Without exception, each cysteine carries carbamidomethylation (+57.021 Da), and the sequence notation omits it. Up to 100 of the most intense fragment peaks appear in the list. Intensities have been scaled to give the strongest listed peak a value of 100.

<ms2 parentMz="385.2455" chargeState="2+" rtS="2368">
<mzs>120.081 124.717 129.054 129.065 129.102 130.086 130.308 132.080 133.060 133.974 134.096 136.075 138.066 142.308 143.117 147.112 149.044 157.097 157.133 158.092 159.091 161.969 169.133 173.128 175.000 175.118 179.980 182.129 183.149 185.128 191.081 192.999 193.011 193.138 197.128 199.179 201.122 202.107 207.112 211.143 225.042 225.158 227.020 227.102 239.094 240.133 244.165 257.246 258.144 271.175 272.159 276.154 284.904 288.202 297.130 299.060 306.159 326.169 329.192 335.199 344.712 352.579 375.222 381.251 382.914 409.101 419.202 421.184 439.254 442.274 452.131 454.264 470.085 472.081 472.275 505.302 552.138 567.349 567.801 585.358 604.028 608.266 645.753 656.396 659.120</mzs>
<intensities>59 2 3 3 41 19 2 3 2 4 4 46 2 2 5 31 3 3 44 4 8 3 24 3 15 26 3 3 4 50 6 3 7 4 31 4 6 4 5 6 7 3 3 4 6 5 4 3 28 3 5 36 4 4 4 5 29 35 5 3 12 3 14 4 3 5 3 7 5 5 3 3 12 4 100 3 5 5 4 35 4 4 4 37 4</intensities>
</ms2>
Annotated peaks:
- y1, 147.112
- y2, 276.154
- y3, 375.222
- y4, 472.275
- y5, 585.358
- y6, 656.396
- b2, 185.128
- y1-18, 129.102
- y1-17, 130.086
- y2-18, 258.144
- y4-18, 454.264
- y5-18, 567.349
- a2, 157.133
- internal PV-28, 169.133
- internal LP-28, 183.149
- internal PV, 197.128
- internal LP, 211.143
- internal PVE, 326.169
- internal ALPV, 381.251
- internal LPVE, 439.254
Sequence: IALPVEK (0.99)
Modified residues: none; Molecular formula: C36H64N8O10; Calculated monoisotopic mass: 768.4745 Da; Share of listed intensity explained: 56%; Protein match: Carboxypeptidase S (CPS1, P27614); Organism: Saccharomyces cerevisiae; Neutral mass: 768.476 Da

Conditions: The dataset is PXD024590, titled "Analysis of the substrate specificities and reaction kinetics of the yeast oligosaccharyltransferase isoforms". The sample originates from Saccharomyces cerevisiae. Recorded for this sample: strain: BY4742 derivative; material: purified oligosaccharyltransferase complex; genotype: OST3 complex only (ost6 deletion, OST3 overexpression, OST4-1D4 tag); extract: tryptic peptides, EndoH deglycosylated. Proteins were digested with trypsin. Fragmentation by HCD; spectra measured on Q Exactive.